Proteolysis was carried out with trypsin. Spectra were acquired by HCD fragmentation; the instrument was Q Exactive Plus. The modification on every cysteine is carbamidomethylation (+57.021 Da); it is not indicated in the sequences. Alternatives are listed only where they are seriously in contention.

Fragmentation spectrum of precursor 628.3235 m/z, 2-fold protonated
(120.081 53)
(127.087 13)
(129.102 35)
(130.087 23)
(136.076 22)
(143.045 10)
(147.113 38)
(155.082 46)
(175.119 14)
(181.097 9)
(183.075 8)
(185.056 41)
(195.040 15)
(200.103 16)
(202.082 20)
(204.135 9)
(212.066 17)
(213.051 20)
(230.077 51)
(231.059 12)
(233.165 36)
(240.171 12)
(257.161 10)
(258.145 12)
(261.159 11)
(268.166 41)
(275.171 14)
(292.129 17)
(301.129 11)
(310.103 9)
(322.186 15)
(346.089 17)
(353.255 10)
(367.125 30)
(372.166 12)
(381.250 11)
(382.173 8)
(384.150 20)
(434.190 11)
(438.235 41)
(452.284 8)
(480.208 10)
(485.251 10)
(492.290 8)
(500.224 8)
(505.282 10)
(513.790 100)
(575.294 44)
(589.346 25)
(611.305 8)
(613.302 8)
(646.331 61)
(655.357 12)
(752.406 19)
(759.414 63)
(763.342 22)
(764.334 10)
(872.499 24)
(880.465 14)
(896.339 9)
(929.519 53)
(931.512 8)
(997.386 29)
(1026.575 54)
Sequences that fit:
1. DNPGLLAHYQK, almost certain
Modified residues: none | Formula: C56H86N16O17 | Calculated mass: 1254.6357 Da | Error: -2.6 ppm | Observed mass: 1254.632 Da
Ion assignments: y(1) +K 147.113 | y(2) +Q 275.171 | y(3) +Y 438.235 | y(4) +H 575.294 | y(5) +A 646.331 | y(6) +L 759.414 | y(7) +L 872.499 | y(8) +G 929.519 | y(9) +P 1026.575 | y(9)++ 513.790 | b(2) +DN 230.077 | b(4) +PG 384.150 | y(1)-H2O 129.102 | y(1)-NH3 130.087 | y(2)-H2O 257.161 | y(2)-NH3 258.145 | y(9)-NH3++ 505.282 | b(2)-H2O 212.066 | b(2)-NH3 213.051 | b(3)-NH3 310.103 | b(4)-NH3 367.125 | b(5)-NH3 480.208 | a(2) 202.082 | PG-CO internal 127.087 | PG internal 155.082 | PGL internal 268.166 | YQ internal 292.129 | HY internal 301.129 | LAH internal 322.186 | AHY internal 372.166 | PGLL internal 381.250 | PGLLA internal 452.284 | LAHY internal 485.251 | AHYQ internal 500.224 | PGLLAH internal 589.346 | Y immonium 136.076